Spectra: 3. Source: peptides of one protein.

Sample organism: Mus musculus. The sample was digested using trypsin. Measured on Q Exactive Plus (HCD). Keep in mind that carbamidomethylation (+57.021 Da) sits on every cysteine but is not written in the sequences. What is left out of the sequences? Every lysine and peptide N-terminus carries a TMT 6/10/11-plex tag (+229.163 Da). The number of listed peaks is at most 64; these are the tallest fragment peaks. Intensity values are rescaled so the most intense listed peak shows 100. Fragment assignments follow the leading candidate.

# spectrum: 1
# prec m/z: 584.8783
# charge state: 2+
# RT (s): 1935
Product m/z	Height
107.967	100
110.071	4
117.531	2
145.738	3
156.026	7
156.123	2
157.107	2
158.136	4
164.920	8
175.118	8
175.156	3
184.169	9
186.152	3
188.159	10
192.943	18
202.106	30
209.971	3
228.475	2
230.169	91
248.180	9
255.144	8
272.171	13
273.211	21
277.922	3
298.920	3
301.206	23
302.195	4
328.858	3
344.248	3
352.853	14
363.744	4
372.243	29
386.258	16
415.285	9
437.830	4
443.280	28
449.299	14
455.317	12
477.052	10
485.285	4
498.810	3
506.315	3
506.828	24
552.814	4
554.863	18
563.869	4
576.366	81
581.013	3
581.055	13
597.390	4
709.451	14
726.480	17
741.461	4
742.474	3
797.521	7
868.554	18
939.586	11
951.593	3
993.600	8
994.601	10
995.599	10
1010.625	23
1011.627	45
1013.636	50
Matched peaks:
mz,ion
157.107,y1-H2O
175.118,y1
230.169,tag ion
255.144,y2-NH3
272.171,y2
273.211,a1
301.206,b1
344.248,a2
363.744,y4^2
372.243,b2
415.285,a3
443.280,b3
449.299,b5^2
576.366,parent-NH3^2
597.390,int. AAPK
709.451,y4-NH3
726.480,y4
797.521,y5
868.554,y6
Plausible peptides: {"AAAPKPR": "strong"}

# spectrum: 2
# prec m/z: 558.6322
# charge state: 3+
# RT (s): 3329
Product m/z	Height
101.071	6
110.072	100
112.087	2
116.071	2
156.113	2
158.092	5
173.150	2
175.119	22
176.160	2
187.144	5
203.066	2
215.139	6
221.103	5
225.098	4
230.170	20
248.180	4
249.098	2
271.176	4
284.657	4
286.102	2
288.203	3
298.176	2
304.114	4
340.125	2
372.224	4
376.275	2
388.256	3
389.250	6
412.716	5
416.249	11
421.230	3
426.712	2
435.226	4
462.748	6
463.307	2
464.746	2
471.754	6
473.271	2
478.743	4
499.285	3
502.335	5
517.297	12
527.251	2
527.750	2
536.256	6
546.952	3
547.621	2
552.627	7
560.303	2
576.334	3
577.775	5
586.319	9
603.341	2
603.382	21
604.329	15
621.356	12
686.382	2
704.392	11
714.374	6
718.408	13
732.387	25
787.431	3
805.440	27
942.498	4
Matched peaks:
mz,ion
101.071,imm. Q
110.072,imm. H
112.087,imm. R-NH3
158.092,y1-NH3
175.119,y1
187.144,int. TL-CO
203.066,int. SD
215.139,int. TL
225.098,int. HS
230.170,tag ion
271.176,y2-NH3
286.102,int. SDT-H2O
288.203,y2
304.114,int. SDT
340.125,int. HSD
372.224,y3-NH3
388.256,a1
389.250,y3
416.249,b1
426.712,b5-NH3^2
435.226,b5^2
462.748,y8-H2O^2
471.754,y8^2
478.743,b6^2
499.285,b2-H2O
502.335,y4
517.297,b2
527.251,b7-H2O^2
527.750,b7-H2O^2+i
536.256,b7^2
552.627,parent-H2O^3
576.334,a3
577.775,b8-H2O^2
586.319,b3-H2O
603.382,y5
604.329,b3
704.392,a4
714.374,b4-H2O
718.408,y6
732.387,b4
787.431,y7-H2O
805.440,y7
942.498,y8
Plausible peptides: {"WTSQHSDTLTLR": "very strong"}

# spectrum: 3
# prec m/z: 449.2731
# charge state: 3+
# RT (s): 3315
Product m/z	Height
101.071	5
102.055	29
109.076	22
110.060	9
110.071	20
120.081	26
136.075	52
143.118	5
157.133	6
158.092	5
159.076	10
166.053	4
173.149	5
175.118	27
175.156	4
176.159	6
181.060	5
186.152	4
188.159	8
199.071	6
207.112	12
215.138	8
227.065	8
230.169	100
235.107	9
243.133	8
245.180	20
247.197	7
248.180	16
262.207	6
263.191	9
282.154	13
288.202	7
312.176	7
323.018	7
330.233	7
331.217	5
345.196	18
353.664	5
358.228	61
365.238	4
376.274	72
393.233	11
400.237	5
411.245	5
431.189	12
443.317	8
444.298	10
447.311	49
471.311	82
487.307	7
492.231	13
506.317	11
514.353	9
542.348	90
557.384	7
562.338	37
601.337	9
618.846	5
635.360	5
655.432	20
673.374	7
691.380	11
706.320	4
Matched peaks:
mz,ion
101.071,imm. Q
102.055,imm. E
215.138,int. LE-CO
230.169,tag ion
243.133,int. LE
330.233,a1
358.228,b1
376.274,y1
443.317,a2
447.311,y2
471.311,b2
514.353,a3
542.348,b3
562.338,y3
655.432,b4
673.374,y4-H2O
691.380,y4
Plausible peptides: {"QLALEDAK": "very strong"}

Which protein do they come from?
La-related protein 1 (Larp1, Q6ZQ58).

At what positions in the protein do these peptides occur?
AAAPKPR (129-135), QLALEDAK (914-921), WTSQHSDTLTLR (1060-1071).

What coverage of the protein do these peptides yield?
They account for 27 of the protein's 1072 residues (3%).